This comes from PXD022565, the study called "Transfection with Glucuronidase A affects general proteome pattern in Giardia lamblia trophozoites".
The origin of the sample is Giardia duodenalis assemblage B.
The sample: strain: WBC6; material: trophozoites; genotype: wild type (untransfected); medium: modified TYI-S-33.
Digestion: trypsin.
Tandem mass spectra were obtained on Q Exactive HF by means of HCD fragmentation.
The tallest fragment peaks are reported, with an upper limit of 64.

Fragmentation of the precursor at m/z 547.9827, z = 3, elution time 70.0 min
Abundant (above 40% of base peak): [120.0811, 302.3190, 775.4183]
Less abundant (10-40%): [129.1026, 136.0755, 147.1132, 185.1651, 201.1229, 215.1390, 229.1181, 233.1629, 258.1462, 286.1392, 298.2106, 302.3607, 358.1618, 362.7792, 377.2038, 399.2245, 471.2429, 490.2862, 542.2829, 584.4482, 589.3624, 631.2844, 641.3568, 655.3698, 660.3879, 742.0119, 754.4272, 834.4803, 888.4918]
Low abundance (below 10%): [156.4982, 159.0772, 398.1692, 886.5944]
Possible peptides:
  IEDILAVIDAVLTEK, probability 98%
Mass error: +1.6 ppm; Backbone bonds with an ion: 10 of 14; Observed mass: 1640.926 Da
Peak annotations: {"y1+": 147.1132, "y3+": 377.2038, "y4+": 490.2862, "y5+": 589.3624, "y6+": 660.3879, "y7+": 775.4183, "y8+": 888.4918, "b3+": 358.1618, "b4+": 471.2429, "b6+": 655.3698, "b7+": 754.4272, "y1-H2O+": 129.1026, "y2-H2O+": 258.1462, "a2+": 215.1390, "int DI-CO": 201.1229, "int DI": 229.1181, "int DAV": 286.1392, "int ILA": 298.2106, "int AVID": 399.2245}